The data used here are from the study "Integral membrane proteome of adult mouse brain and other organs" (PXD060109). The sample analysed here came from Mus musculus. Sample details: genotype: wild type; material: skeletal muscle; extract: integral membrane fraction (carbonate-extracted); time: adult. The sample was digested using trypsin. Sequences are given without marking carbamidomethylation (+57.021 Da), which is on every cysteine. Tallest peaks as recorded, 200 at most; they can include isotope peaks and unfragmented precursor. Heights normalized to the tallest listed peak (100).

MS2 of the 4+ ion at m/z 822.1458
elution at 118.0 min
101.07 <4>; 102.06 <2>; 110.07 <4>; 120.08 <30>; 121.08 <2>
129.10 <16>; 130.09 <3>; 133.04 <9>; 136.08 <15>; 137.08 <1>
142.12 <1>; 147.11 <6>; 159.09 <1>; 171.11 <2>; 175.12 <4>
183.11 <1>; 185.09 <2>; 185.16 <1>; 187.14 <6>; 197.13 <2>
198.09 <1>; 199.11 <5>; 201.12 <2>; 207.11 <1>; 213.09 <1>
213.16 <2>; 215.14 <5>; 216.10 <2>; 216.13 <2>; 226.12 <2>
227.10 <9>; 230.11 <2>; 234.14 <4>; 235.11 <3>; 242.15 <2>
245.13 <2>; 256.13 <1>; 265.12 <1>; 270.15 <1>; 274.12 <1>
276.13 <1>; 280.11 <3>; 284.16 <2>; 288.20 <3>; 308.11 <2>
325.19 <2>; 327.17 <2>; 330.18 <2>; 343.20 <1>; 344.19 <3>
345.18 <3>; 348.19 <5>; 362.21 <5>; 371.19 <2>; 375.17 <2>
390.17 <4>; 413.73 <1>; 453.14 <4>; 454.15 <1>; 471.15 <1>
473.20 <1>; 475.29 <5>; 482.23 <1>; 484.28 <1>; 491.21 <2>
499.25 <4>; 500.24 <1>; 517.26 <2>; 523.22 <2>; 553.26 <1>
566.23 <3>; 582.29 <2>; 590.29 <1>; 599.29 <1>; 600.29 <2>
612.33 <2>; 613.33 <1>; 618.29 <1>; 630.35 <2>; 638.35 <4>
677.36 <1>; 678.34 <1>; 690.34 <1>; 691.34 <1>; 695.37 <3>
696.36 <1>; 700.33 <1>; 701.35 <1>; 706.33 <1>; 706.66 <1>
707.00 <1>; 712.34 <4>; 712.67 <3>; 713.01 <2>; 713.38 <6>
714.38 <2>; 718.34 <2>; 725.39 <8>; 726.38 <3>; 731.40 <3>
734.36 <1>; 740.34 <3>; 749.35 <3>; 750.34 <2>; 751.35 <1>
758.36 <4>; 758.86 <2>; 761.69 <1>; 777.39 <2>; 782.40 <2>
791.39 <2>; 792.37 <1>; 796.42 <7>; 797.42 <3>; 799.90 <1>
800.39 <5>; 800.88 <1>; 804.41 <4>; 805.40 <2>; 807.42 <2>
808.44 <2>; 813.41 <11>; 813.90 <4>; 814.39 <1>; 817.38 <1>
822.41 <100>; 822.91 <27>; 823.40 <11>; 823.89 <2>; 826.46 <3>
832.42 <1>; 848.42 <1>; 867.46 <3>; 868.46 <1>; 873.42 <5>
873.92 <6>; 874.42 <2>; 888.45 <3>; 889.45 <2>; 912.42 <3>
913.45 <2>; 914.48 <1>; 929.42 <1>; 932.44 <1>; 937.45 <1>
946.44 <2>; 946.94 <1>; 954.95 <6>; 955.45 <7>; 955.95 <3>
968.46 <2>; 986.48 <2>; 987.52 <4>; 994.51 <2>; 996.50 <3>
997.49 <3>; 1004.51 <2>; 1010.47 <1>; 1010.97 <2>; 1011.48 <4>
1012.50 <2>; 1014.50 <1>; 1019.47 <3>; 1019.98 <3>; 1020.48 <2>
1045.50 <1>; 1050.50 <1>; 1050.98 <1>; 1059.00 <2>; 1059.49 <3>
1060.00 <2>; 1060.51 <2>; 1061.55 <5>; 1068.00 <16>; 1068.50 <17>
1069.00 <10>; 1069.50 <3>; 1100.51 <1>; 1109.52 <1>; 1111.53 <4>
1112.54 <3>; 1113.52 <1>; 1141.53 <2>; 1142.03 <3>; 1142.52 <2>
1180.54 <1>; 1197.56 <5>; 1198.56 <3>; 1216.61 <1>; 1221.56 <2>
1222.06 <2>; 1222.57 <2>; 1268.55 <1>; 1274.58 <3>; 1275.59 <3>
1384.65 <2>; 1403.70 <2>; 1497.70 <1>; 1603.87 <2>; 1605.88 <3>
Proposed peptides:
  ITQSSLTICFPEYTGANKYDEAASYIQSK, firm
PTMs: only the fixed ones
Error: -0.2 ppm
Cleavages seen: 22 of 28
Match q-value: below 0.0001
Source protein: Guanine nucleotide-binding protein G(i) subunit alpha-2 (Gnai2, P08752)
Species: Mus musculus
Measured neutral mass: 3284.554 Da
Peak labels:
y1	147.11
y2	234.14
y3	362.21
y4	475.29
y5	638.35
y6	725.39
y7	796.42
y8	867.46
y9	996.50
y10	1111.53
y11	1274.58
y16 2+	873.42
y17 2+	954.95
y18 2+	1019.47
y19 2+	1068.00
y19 3+	712.34
y20 2+	1141.53
y21 2+	1221.56
b2	215.14
b3	343.20
b5	517.26
b6	630.35
b7	731.40
b9	1004.51
y1-H2O	129.10
y1-NH3	130.09
y2-H2O	216.13
y3-H2O	344.19
y3-NH3	345.18
y15-NH3 2+	814.39
y17-NH3 2+	946.44
y18-H2O 2+	1010.47
y19-H2O 2+	1059.00
y19-NH3 2+	1059.49
b2-H2O	197.13
b3-H2O	325.19
b5-H2O	499.25
b5-NH3	500.24
b6-H2O	612.33
b7-H2O	713.38
b8-H2O	826.46
a2	187.14
int SL-H2O	183.11
int QS-H2O	198.09
int PE-CO	199.11
int SL	201.12
int QS	216.10
int PE	227.10
int TQ	230.11
int IQ	242.15
int FP	245.13
int YT	265.12
int IC	274.12
int CF-CO	280.11
int CF	308.11
int TIC	375.17
int PEY	390.17
Imm-Q	101.07
Imm-E	102.06
Imm-F	120.08
Imm-C(cam)	133.04
Imm-Y	136.08
Imm-F iso1	121.08
Imm-Y iso1	137.08
b6-H2O iso1	613.33
y19 3+ iso1	712.67
y19 3+ iso2	713.01
b7-H2O iso1	714.38
y7 iso1	797.42
y8 iso1	868.46
y16 2+ iso1	873.92
y16 2+ iso2	874.42
y17-NH3 2+ iso1	946.94
y17 2+ iso1	955.45
y17 2+ iso2	955.95
y18-H2O 2+ iso1	1010.97
y18-H2O 2+ iso2	1011.48
y18 2+ iso1	1019.98
y18 2+ iso2	1020.48
y19-NH3 2+ iso1	1060.00
y19 2+ iso1	1068.50
y19 2+ iso2	1069.00
y19 2+ iso3	1069.50
y20 2+ iso1	1142.03
y21 2+ iso1	1222.06
y21 2+ iso2	1222.57
y11 iso1	1275.59